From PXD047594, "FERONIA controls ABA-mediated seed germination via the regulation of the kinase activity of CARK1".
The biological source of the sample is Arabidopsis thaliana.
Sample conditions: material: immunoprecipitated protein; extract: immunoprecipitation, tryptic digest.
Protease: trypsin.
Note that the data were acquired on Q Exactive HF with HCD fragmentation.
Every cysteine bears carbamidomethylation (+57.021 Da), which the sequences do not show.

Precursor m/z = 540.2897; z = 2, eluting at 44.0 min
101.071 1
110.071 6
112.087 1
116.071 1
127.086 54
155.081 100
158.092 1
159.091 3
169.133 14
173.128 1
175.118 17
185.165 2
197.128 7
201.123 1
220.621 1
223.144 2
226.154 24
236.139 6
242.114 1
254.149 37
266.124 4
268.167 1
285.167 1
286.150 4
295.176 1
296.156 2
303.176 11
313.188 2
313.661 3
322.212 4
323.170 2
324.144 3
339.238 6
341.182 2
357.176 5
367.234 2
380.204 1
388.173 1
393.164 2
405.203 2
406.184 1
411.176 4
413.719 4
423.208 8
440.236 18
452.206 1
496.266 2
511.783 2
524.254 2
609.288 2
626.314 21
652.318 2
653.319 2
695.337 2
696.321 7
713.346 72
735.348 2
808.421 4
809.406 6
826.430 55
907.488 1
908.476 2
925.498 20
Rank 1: GPVLSWHQR
Conf.: confident
Monoisotopic mass: 1078.5672 Da
Backbone bonds with an ion: 8 of 8
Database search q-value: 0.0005
Protein: Receptor-like cytoplasmic kinase 1 (CARK1, Q9LUT0)
Protein's organism: Arabidopsis thaliana
Precursor neutral mass: 1078.565 Da
Interpreted peaks: Imm-Q = 101.071; Imm-H = 110.071; Imm-R-NH3 = 112.087; a2 = 127.086; b2 = 155.081; y1-NH3 = 158.092; Imm-W = 159.091; internal PV-CO = 169.133; internal LS-CO = 173.128; y1 = 175.118; internal PV = 197.128; internal LS = 201.123; a3 = 226.154; b3-H2O = 236.139; b3 = 254.149; internal HQ = 266.124; y2-H2O = 285.167; y2-NH3 = 286.150; y2 = 303.176; y4++ = 313.661; internal WH = 324.144; a4 = 339.238; y5++ = 357.176; b4 = 367.234; internal SWH-H2O = 393.164; y6-NH3++ = 405.203; internal SWH = 411.176; y6++ = 413.719; y3-NH3 = 423.208; y3 = 440.236; internal WHQ = 452.206; y8++ = 511.783; y4-NH3 = 609.288; y4 = 626.314; y5-H2O = 695.337; y5-NH3 = 696.321; y5 = 713.346; y6-H2O = 808.421; y6-NH3 = 809.406; y6 = 826.430; y7-H2O = 907.488; y7-NH3 = 908.476; y7 = 925.498